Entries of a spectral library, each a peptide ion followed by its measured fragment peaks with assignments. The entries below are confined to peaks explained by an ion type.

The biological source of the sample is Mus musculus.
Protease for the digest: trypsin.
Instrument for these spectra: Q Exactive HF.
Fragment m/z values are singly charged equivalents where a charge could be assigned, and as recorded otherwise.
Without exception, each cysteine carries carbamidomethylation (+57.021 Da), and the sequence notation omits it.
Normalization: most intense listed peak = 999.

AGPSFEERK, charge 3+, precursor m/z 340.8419
101.07	206	a2
102.06	114	imm(E)
120.08	505	imm(F)
129.07	245	b2
129.10	999	y1-H2O
130.09	264	y1-NH3
147.11	412	y1
303.21	78	y2
432.23	63	a5
432.26	131	y3
460.22	110	b5
475.24	71	y8++
561.30	170	y4
708.37	153	y5
795.40	387	y6
892.45	142	y7
Match confidence: almost certain